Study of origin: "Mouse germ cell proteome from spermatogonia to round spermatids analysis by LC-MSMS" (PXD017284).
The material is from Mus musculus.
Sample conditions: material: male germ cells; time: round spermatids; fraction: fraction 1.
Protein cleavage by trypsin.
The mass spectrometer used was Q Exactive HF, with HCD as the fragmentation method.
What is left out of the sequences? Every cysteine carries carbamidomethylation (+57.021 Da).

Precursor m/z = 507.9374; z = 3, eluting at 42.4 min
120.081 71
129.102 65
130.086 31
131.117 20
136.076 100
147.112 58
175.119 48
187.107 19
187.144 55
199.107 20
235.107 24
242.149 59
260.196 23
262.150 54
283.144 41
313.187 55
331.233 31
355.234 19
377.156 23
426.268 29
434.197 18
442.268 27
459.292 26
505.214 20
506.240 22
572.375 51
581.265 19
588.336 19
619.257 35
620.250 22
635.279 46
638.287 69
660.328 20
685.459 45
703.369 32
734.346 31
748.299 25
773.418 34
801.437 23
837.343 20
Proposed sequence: EQHQNEALLQAIK
Confidence in the match: 99%
PTMs: none
Precursor mass error: -2.8 ppm
Matched intensity: 40%
Cleavages seen: 6 of 12
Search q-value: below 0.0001
Organism: Mus musculus
Order not fixed by the main ion series: E1-A7
Peaks accounted for:
129.10,y1-H2O
130.09,y1-NH3
147.11,y1
260.20,y2
313.19,int. LQA
331.23,y3
355.23,int. LLQ
377.16,b3-H2O
426.27,int. ALLQ
442.27,y4-NH3
459.29,y4
505.21,b4-H2O
572.38,y5
619.26,b5-H2O
685.46,y6
748.30,b6-H2O
837.34,b7